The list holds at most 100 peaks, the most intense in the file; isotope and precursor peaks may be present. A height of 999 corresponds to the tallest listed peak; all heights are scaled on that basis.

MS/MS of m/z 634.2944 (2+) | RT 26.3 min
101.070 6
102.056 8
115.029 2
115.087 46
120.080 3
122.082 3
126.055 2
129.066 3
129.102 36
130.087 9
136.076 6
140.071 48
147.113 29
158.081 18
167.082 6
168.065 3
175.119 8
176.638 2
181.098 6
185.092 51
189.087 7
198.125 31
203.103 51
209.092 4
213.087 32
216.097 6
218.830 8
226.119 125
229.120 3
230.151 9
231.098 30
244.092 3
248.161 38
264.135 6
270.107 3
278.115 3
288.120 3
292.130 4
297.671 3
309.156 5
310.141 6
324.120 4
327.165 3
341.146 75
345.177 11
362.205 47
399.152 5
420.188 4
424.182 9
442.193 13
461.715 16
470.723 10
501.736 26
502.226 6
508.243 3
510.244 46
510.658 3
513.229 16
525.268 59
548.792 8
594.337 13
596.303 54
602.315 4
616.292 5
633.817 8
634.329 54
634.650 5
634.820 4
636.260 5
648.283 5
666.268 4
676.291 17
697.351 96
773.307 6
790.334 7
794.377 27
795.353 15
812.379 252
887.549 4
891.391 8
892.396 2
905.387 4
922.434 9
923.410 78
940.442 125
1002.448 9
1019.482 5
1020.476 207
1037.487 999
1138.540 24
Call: ETPQDTAYNTK
Assignment confidence: secure, 99%
Formula: C53H82N14O22
Theoretical neutral mass: 1266.5728 Da
Explained intensity: 86%
Bonds covered: 10 of 10
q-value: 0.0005
Peak identities:
imm(Q) 101.070
a1 102.056
y1-H2O 129.102
y1-NH3 130.087
imm(Y) 136.076
y1 147.113
internal-PQ-CO 198.125
a2 203.103
b2-H2O 213.087
internal-NT 216.097
internal-PQ 226.119
y2-H2O 230.151
b2 231.098
internal-QD 244.092
y2 248.161
internal-DTA-H2O 270.107
internal-YN 278.115
internal-DTA 288.120
internal-TPQ-H2O 309.156
b3-H2O 310.141
internal-TPQ 327.165
internal-PQD 341.146
y3-NH3 345.177
y3 362.205
internal-TPQD 442.193
y8-H2O(2+) 461.715
y8(2+) 470.723
y4-NH3 508.243
y9-H2O(2+) 510.244
internal-PQDTA 513.229
y4 525.268
y5 596.303
internal-PQDTAY 676.291
y6 697.351
y7-H2O 794.377
y7-NH3 795.353
y7 812.379
y8-H2O 922.434
y8-NH3 923.410
y8 940.442
y9-H2O 1019.482
y9-NH3 1020.476
y9 1037.487
y10 1138.540

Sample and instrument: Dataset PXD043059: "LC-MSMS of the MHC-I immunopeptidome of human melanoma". The sample originates from Homo sapiens. Sample conditions: extract: MHC class I immunoprecipitated peptides. Sample preparation did not include digestion with a protease. Acquired on orbitrap.